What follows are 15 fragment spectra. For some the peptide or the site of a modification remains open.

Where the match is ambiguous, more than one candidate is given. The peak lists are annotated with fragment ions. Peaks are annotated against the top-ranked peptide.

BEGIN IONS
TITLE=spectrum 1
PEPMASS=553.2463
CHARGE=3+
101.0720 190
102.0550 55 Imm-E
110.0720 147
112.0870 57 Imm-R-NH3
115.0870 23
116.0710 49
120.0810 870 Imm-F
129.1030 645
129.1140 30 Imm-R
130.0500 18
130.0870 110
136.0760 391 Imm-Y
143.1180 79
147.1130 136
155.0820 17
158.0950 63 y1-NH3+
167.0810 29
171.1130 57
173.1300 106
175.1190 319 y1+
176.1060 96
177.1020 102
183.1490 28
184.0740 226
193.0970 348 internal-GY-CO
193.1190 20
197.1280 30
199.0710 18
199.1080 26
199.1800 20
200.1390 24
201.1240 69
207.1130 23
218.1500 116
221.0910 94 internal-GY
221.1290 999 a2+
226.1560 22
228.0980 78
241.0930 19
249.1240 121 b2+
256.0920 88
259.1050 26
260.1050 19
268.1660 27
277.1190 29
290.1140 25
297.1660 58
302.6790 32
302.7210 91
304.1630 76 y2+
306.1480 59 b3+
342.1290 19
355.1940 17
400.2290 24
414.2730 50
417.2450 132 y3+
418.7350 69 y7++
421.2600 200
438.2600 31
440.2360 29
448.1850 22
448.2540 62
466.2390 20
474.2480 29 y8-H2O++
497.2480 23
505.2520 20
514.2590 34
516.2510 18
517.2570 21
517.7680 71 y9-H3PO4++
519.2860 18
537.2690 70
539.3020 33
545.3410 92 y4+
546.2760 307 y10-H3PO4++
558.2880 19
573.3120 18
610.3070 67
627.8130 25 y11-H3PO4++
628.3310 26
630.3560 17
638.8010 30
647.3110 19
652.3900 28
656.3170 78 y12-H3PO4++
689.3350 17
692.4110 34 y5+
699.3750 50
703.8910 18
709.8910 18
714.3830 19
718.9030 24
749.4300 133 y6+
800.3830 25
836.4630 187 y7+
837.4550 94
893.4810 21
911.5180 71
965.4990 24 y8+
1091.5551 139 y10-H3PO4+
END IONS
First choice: TFGYGS(ph)ESGFKLER (prob. 0.99)
Calculated monoisotopic mass: 1656.7185 Da; Precursor neutral mass: 1656.717 Da

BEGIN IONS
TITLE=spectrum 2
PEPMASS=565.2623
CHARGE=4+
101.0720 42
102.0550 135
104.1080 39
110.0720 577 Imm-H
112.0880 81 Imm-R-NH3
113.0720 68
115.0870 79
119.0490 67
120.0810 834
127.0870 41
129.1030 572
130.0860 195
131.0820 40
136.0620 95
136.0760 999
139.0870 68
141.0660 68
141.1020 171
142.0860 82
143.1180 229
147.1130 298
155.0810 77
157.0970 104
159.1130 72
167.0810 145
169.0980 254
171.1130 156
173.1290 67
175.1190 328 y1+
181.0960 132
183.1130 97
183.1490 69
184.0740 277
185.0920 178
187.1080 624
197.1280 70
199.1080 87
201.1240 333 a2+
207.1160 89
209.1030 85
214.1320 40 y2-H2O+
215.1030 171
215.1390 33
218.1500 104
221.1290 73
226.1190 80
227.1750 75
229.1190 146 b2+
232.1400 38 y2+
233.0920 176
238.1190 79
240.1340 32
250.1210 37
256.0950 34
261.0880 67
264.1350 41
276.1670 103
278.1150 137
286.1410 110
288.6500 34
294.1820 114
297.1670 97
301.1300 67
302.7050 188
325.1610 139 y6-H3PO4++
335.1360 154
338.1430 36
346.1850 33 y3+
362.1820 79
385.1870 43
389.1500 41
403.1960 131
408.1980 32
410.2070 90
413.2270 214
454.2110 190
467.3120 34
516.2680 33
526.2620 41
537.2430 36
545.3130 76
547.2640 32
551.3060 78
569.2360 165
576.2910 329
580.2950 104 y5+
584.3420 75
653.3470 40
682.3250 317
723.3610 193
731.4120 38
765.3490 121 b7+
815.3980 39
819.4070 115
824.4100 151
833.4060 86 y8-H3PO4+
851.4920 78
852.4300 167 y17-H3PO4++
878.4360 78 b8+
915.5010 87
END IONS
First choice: LDLDGHNLPPSPAPSS(ph)PHNGR (prob. 0.80); else LDLDGHNLPPS(ph)PAPSSPHNGR (prob. 0.10); else LDLDGHNLPPSPAPS(ph)SPHNGR (prob. 0.05)
Precursor neutral mass: 2257.020 Da

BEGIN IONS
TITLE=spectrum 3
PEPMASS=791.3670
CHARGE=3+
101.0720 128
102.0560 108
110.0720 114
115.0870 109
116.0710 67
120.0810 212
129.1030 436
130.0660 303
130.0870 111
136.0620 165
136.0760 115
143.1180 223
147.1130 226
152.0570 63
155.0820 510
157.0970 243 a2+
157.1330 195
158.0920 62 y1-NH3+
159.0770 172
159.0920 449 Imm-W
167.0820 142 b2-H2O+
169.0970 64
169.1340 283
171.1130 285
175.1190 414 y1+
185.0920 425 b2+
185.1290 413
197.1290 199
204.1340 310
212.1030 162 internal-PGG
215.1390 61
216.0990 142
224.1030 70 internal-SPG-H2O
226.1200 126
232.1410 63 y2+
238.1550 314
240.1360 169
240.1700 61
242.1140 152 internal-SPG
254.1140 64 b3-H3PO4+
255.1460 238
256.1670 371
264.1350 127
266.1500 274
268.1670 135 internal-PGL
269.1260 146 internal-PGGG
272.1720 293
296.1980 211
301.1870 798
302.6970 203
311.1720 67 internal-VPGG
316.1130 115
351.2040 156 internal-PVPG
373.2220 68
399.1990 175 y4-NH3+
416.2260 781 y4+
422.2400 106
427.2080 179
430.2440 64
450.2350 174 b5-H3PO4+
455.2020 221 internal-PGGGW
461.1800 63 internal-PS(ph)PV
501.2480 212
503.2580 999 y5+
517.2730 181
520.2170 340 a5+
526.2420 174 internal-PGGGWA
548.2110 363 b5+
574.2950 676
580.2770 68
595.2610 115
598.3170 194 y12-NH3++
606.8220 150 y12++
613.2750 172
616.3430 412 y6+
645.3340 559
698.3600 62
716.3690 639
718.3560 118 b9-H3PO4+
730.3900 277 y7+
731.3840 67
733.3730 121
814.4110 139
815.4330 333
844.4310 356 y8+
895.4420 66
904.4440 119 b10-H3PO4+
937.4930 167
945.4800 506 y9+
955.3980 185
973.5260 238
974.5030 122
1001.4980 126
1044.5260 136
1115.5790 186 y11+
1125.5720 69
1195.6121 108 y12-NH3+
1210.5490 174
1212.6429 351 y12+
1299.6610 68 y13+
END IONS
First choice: SPS(ph)PVPGGGWASPGLTNNLSPSGR (prob. 0.70); else S(ph)PSPVPGGGWASPGLTNNLSPSGR (prob. 0.15)
Precursor neutral mass: 2371.079 Da

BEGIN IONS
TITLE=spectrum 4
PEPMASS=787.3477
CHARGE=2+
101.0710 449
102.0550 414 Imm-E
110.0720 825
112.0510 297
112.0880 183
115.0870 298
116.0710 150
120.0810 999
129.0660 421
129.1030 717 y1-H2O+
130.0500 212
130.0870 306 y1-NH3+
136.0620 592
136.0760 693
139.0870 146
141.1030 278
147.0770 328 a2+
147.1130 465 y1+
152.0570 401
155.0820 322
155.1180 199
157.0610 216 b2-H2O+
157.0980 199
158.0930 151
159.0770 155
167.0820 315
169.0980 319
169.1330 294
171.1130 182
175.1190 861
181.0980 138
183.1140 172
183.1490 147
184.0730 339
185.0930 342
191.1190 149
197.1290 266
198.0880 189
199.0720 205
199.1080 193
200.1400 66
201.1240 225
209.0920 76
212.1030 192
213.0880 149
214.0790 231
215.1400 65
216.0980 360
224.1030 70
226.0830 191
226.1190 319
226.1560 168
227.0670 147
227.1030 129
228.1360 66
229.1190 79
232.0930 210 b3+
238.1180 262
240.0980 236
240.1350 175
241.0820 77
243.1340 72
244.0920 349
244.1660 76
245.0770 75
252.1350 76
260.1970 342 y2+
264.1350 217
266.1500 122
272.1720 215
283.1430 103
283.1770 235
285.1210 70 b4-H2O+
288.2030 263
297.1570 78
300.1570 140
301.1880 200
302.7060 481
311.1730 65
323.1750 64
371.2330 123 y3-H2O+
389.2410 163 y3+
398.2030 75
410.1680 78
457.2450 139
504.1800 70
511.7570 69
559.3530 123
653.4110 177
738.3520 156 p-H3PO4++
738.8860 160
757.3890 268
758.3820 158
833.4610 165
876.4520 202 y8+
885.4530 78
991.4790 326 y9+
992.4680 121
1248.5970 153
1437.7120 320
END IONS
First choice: SSGAS(ph)IDGMEAVELK (prob. 0.70); else S(ph)SGASIDGMEAVELK (prob. 0.15); else SS(ph)GASIDGMEAVELK (prob. 0.05)
Precursor neutral mass: 1572.681 Da

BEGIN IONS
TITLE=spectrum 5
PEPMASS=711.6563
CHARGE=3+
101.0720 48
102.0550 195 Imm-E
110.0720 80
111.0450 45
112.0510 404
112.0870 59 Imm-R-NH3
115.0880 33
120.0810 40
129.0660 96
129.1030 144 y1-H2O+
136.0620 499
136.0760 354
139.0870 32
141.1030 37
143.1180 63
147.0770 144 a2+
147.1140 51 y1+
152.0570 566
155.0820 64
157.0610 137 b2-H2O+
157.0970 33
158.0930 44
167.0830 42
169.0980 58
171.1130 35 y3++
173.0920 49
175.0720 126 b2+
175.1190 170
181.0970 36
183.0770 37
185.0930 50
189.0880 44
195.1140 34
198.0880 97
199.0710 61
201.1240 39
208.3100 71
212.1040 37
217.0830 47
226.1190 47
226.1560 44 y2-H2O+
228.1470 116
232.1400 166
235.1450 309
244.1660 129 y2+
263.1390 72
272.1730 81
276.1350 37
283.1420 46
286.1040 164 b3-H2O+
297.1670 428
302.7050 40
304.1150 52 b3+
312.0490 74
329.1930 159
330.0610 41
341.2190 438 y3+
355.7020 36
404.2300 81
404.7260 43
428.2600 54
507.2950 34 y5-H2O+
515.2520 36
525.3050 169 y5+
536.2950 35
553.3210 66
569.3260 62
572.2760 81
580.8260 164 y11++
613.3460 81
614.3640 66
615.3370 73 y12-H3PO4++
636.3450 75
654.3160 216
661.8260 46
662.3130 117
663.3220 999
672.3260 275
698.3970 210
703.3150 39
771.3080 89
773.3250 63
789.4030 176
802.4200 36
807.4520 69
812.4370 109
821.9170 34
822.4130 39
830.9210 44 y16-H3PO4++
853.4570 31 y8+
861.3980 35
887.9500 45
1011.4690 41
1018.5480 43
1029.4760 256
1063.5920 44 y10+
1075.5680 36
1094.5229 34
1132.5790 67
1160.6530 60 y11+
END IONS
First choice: SSEADNTTS(ph)PPIGRDPSPPK (prob. 0.95)
Calculated monoisotopic mass: 2131.9423 Da; Precursor neutral mass: 2131.947 Da

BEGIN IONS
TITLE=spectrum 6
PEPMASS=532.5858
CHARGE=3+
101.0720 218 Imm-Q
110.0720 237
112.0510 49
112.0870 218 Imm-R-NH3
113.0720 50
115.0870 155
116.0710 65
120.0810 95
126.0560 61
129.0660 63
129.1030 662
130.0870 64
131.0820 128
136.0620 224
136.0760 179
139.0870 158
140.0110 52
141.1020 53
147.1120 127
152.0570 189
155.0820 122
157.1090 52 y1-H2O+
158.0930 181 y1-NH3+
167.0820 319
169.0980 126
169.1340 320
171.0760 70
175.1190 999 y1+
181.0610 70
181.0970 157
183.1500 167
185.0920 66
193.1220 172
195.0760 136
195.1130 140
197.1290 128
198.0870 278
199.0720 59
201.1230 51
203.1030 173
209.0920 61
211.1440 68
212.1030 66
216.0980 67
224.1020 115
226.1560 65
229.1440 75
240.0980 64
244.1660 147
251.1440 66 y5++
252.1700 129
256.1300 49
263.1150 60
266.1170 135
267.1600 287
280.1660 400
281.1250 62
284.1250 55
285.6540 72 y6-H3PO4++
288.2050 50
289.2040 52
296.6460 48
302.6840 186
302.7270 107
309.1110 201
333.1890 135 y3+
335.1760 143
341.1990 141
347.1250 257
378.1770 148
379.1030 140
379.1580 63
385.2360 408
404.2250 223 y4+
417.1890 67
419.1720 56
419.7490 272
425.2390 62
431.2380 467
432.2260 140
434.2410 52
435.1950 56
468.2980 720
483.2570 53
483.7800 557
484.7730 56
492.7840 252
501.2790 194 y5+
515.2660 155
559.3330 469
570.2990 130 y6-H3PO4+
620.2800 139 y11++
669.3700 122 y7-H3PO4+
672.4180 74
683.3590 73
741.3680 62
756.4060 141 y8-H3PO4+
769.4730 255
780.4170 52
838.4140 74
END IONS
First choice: KLDEQQSVS(ph)PASAR (prob. 0.99)
Calculated monoisotopic mass: 1594.7352 Da; Precursor neutral mass: 1594.736 Da

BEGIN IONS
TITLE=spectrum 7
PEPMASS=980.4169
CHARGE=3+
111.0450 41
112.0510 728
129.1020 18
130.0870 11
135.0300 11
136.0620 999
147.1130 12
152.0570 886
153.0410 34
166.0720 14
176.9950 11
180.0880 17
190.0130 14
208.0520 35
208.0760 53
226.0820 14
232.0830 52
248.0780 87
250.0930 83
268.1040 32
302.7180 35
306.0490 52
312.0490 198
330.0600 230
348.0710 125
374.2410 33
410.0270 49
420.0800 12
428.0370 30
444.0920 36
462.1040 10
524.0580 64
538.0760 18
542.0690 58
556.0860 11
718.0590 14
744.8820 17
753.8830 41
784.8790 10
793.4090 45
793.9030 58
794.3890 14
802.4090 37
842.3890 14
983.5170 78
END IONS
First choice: unidentified
Precursor neutral mass: 2938.229 Da

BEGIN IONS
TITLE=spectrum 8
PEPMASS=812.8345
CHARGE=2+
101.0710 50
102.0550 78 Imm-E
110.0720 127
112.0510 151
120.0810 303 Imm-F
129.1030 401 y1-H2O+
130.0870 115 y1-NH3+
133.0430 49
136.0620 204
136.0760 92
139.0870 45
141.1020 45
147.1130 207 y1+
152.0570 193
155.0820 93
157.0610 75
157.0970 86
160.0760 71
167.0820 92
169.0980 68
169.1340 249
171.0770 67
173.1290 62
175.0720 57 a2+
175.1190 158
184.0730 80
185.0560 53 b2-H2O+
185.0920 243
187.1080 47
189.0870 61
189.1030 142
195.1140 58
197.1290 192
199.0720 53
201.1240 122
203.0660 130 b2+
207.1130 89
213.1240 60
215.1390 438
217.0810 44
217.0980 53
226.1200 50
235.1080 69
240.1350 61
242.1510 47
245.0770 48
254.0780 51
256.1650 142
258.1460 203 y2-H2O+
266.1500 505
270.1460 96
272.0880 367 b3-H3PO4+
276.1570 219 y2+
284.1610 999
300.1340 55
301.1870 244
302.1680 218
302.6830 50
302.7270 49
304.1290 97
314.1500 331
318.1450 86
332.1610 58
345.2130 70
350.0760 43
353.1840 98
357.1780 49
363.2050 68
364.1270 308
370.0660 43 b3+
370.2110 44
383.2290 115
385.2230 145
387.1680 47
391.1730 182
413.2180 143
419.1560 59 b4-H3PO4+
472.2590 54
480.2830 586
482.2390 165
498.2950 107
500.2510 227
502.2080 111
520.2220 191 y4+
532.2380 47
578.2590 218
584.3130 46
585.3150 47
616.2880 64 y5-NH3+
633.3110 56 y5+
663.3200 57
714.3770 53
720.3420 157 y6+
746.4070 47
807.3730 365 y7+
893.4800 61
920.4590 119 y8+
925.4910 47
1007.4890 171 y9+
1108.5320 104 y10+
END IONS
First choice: SDS(ph)FTSISSIEDEK (prob. 0.95)
Calculated monoisotopic mass: 1623.6553 Da; Precursor neutral mass: 1623.654 Da

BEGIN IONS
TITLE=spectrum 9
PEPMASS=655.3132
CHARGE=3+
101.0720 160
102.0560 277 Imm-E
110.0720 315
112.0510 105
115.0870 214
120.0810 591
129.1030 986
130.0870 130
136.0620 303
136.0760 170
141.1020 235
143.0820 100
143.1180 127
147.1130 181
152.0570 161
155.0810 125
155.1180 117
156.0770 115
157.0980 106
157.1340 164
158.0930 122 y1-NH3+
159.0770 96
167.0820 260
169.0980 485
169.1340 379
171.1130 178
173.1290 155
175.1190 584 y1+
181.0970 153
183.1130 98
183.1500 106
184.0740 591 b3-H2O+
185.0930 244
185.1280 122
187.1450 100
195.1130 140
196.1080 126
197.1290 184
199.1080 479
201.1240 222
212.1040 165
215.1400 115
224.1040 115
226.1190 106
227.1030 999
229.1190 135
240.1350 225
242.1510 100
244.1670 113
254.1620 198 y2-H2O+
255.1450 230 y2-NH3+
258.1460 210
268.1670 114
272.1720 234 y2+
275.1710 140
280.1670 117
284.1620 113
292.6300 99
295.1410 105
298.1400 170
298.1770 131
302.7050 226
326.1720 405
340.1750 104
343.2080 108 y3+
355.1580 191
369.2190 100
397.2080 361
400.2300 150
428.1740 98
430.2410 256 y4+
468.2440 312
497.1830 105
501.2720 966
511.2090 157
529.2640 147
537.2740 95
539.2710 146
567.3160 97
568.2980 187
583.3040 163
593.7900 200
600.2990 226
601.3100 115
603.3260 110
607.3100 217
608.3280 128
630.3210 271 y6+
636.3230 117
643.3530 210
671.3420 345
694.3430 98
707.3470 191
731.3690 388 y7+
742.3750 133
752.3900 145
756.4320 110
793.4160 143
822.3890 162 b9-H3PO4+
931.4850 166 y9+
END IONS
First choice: SGGPM(ox)S(ph)PPILSLTEASAPR (prob. 0.50); else S(ph)GGPM(ox)SPPILSLTEASAPR (prob. 0.45)
Precursor neutral mass: 1962.918 Da

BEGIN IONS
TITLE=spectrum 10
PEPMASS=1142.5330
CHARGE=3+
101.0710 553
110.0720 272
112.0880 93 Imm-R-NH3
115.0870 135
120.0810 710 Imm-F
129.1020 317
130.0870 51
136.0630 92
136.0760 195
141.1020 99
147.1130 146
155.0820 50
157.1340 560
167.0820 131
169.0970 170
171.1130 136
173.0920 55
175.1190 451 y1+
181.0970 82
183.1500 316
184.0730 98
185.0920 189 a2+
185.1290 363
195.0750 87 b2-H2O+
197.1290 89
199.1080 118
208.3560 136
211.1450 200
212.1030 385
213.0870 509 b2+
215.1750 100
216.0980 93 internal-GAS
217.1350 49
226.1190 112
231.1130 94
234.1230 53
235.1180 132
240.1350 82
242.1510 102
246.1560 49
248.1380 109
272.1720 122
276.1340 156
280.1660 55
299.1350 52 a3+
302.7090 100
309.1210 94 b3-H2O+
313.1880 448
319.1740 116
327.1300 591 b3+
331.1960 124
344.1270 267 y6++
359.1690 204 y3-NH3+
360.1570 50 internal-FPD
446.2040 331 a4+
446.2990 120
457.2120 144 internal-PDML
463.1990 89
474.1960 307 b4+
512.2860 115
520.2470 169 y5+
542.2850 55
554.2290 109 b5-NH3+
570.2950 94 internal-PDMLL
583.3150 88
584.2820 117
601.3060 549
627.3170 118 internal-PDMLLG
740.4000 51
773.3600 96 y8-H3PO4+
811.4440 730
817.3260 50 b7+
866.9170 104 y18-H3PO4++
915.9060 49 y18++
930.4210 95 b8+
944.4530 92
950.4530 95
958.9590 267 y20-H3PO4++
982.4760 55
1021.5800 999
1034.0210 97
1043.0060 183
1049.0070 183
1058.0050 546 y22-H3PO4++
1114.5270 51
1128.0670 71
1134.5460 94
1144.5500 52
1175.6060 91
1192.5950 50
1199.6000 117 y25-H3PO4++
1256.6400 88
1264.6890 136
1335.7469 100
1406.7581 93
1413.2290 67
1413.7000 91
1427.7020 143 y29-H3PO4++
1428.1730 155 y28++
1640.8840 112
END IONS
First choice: DPNFPDMLLGLPTPSPGFVGASMGRPSS(ph)SGSNR (prob. 0.45); else DPNFPDMLLGLPTPSPGFVGASMGRPS(ph)SSGSNR (prob. 0.35); else DPNFPDMLLGLPTPSPGFVGAS(ph)MGRPSSSGSNR (prob. 0.10)
Precursor neutral mass: 3424.577 Da

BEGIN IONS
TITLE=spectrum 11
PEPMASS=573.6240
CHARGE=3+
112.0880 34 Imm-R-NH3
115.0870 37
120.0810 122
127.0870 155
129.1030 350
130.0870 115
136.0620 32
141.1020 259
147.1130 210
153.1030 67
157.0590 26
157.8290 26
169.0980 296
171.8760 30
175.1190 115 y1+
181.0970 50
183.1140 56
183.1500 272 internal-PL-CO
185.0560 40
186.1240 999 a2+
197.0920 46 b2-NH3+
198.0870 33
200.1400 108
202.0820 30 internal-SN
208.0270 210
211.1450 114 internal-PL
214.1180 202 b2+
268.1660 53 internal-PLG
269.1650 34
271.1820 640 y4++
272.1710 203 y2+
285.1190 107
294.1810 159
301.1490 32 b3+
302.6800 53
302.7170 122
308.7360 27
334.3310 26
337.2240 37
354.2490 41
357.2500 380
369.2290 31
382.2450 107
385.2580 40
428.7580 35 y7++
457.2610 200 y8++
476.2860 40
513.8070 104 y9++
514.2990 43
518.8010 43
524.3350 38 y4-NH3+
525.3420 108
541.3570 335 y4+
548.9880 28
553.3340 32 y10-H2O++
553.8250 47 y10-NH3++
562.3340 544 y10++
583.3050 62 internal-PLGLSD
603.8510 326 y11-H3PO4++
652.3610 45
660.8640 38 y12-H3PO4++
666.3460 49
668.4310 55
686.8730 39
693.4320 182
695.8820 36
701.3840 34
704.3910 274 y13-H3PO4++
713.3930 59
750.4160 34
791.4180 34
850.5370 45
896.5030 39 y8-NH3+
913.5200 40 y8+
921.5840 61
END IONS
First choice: NVSNT(ph)PLGLSDIRPR (prob. 0.99)
Calculated monoisotopic mass: 1717.8512 Da; Precursor neutral mass: 1717.850 Da

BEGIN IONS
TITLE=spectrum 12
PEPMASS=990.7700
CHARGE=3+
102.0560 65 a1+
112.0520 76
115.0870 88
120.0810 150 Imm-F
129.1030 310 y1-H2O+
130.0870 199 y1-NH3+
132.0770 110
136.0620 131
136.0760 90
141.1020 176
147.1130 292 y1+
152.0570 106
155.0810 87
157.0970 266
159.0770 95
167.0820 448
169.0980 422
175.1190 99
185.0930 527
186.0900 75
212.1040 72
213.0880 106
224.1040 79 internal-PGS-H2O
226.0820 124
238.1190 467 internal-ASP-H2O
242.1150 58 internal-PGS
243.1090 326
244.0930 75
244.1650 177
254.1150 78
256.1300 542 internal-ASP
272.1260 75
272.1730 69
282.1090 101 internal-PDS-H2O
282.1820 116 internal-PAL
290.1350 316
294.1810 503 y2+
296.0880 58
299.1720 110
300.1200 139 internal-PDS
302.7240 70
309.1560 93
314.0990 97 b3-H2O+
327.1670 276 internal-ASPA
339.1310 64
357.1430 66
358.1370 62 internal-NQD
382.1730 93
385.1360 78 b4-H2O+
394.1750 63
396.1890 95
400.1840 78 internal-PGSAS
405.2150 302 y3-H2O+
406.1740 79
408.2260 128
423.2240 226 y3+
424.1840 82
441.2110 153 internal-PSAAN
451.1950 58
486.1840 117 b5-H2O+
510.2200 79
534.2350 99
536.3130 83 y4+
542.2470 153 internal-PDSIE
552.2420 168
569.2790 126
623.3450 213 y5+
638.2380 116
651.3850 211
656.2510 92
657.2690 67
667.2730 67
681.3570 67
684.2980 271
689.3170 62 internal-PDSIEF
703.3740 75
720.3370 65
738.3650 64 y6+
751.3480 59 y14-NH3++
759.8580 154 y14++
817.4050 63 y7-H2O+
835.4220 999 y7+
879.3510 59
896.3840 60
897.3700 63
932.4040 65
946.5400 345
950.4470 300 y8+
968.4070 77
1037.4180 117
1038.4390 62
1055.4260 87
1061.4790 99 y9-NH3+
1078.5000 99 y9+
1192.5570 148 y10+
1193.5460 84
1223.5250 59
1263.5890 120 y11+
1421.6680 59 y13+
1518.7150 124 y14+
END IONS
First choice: EDSATTS(ph)PGSASPALPSAANQDPDSIEFK (prob. 0.45); else EDSATTSPGSAS(ph)PALPSAANQDPDSIEFK (prob. 0.20); else EDSATT(ph)SPGSASPALPSAANQDPDSIEFK (prob. 0.05); else EDS(ph)ATTSPGSASPALPSAANQDPDSIEFK (prob. 0.05)
Precursor neutral mass: 2969.288 Da

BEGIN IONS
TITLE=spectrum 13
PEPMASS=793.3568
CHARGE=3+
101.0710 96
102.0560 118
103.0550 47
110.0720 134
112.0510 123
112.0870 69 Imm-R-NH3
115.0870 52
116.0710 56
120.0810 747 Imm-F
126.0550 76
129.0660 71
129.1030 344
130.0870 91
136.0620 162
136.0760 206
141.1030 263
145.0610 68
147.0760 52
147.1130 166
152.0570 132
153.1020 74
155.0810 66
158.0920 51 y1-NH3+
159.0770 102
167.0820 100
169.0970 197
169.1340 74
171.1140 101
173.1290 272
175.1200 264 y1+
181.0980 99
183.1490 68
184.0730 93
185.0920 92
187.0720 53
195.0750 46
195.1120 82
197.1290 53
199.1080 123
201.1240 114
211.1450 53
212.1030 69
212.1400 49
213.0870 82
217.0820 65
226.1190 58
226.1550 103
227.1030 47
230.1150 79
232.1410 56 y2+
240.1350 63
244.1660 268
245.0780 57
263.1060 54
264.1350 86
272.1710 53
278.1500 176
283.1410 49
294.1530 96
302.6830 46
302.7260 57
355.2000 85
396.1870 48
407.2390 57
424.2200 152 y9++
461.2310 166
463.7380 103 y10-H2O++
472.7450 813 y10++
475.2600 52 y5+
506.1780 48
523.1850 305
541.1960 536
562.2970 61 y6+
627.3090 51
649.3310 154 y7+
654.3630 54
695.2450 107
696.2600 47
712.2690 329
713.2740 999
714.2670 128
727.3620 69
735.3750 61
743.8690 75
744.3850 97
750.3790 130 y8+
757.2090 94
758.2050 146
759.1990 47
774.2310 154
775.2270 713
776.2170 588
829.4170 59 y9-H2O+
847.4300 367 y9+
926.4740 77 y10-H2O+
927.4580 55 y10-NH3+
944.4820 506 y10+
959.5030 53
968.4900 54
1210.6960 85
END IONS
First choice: S(ph)SSGLSDTLAGSSGFPPTSSGSVGR (prob. 0.25); else SSSGLS(ph)DTLAGSSGFPPTSSGSVGR (prob. 0.15); else SSS(ph)GLSDTLAGSSGFPPTSSGSVGR (prob. 0.15); else SS(ph)SGLSDTLAGSSGFPPTSSGSVGR (prob. 0.15)
Precursor neutral mass: 2377.049 Da

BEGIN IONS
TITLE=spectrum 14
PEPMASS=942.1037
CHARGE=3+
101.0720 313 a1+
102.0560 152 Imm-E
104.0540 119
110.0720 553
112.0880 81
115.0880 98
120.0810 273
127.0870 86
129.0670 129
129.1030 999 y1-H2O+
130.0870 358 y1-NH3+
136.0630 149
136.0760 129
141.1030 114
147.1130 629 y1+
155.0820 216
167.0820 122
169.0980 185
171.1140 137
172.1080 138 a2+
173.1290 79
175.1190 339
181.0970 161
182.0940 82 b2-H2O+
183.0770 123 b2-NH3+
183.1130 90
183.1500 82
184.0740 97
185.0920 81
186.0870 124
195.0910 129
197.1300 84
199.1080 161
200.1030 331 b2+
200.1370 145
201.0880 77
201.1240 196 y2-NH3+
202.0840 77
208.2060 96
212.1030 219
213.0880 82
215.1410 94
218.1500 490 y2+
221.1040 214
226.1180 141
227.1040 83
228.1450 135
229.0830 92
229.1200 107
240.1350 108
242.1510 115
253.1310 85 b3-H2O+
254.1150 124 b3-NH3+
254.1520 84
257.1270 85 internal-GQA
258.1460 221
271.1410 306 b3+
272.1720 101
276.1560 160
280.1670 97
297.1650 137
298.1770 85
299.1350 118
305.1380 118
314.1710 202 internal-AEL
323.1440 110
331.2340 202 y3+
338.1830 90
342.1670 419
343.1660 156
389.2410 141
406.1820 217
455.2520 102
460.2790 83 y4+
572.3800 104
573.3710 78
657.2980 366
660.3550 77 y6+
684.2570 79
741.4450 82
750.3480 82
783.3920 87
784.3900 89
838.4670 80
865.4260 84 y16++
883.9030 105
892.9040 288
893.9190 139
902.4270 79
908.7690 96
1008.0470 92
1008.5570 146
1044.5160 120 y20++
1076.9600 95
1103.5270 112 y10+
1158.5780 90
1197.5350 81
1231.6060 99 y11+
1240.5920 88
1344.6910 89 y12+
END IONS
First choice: QAALS(ph)WGATEGQAELKDEQAAEEIAK (prob. 0.90)
Calculated monoisotopic mass: 2823.2964 Da; Precursor neutral mass: 2823.289 Da

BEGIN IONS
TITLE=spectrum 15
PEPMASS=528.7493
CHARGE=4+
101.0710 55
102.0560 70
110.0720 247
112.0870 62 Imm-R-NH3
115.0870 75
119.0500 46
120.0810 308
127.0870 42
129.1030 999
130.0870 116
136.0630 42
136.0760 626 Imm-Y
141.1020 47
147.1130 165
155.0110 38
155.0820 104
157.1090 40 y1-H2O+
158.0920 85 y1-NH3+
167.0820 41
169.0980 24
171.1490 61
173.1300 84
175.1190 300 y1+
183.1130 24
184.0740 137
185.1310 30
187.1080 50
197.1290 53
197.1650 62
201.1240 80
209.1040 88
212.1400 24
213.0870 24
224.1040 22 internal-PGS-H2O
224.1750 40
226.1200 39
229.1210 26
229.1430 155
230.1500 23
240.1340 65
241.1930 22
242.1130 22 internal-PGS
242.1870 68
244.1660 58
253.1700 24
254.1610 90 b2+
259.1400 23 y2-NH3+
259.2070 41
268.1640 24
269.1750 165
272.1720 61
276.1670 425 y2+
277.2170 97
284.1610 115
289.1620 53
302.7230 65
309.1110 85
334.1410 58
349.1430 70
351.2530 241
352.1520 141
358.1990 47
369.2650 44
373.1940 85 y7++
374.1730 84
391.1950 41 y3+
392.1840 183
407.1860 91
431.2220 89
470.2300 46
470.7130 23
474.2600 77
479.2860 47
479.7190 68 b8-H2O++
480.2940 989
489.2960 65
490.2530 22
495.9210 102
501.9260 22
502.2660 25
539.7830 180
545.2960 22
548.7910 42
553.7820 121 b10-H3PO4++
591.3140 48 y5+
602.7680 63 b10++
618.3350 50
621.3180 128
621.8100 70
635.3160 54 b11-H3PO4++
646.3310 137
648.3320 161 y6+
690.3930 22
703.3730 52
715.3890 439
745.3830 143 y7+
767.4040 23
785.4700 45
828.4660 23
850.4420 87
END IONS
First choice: RPNSRPTS(ph)PMYPGSLDTR (prob. 0.70); else RPNS(ph)RPTSPMYPGSLDTR (prob. 0.10); else RPNSRPT(ph)SPMYPGSLDTR (prob. 0.10)
Precursor neutral mass: 2110.968 Da

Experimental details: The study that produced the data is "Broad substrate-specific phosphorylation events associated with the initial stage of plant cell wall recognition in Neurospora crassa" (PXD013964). Sample from Neurospora crassa. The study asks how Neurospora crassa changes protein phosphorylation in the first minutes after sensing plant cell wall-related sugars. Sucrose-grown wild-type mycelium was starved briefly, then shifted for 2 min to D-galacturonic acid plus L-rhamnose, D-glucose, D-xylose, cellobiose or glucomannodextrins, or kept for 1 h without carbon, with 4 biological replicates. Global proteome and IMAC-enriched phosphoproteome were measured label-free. Proteolytic enzyme: trypsin. The data come from Q Exactive.